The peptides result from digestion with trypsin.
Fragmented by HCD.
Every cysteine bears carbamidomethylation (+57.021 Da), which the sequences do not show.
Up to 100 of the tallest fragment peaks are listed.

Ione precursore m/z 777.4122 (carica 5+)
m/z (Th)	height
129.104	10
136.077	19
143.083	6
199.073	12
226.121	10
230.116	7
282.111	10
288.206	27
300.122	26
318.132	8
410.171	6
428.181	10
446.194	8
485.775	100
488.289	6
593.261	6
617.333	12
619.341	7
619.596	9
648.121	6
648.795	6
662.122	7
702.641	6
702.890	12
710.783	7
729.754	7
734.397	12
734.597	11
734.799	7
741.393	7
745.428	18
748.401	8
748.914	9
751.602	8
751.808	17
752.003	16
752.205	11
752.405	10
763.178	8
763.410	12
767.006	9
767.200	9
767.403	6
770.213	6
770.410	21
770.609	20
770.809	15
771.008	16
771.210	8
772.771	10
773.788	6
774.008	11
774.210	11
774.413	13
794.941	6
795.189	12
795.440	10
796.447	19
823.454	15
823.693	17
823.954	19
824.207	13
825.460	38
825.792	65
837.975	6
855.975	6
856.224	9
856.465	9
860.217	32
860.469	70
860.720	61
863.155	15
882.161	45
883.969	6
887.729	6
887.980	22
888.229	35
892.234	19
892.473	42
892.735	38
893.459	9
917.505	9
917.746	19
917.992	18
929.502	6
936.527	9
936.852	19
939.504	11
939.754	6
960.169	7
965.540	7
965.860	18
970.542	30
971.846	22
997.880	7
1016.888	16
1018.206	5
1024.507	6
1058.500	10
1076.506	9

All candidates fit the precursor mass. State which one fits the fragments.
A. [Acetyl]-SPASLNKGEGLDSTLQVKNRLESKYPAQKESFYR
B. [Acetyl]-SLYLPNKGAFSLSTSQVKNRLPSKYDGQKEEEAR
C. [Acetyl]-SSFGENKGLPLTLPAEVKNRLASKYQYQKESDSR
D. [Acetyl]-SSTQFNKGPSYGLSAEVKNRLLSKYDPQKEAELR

Candidate D: [Acetyl]-SSTQFNKGPSYGLSAEVKNRLLSKYDPQKEAELR. Matched b and y ions stand at 1 for A, 0 for B, 1 for C and 19 for D.

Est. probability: 0.99
Ion assignments: 136.077 (immonium Y), 199.073 (b_2-18), 288.206 (y_2), 300.122 (b_3-18), 318.132 (b_3), 428.181 (b_4-18), 446.194 (b_4), 485.775 (y_8^2), 488.289 (y_4), 593.261 (b_5), 617.333 (y_5), 729.754 (y_18^3), 745.428 (y_6), 751.602 (y_33^5), 751.808 (y_33^5 iso1), 752.003 (y_33^5 iso2), 752.205 (y_33^5 iso3), 772.771 (y_19^3), 774.008 (prec-17^5), 774.210 (prec-17^5 iso1), 774.413 (prec-17^5 iso2), 796.447 (y_20^3), 825.460 (y_21^3), 825.792 (y_21^3 iso1), 856.465 (y_7-17), 863.155 (y_22^3), 882.161 (y_23^3), 970.542 (y_8), 971.846 (b_26^3), 997.880 (y_26^3), 1016.888 (y_27^3), 1058.500 (b_10-18), 1076.506 (b_10)